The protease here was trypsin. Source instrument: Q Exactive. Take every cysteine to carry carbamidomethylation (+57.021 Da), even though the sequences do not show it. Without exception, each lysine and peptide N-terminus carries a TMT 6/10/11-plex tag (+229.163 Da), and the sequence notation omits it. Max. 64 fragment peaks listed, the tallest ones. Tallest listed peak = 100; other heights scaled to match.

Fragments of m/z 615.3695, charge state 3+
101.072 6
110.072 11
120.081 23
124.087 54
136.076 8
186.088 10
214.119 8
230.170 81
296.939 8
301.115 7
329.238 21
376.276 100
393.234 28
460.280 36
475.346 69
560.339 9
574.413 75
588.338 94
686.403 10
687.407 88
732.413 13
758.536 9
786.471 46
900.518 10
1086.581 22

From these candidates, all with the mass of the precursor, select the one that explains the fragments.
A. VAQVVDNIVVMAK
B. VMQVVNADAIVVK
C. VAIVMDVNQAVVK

VMQVVNADAIVVK, candidate B.

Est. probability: 99%
Fragment assignments: 376.276 = y1 | 588.338 = b3 | 687.407 = b4 | 230.170 = intact tag | 574.413 = y3 | 475.346 = y2 | 786.471 = b5 | 460.280 = b2 | 1086.581 = b8 | 329.238 = b1 | 900.518 = b6 | 186.088 = internal NA | 758.536 = y5 | 560.339 = a3 | 214.119 = internal VN | 301.115 = internal NAD | 101.072 = imm. Q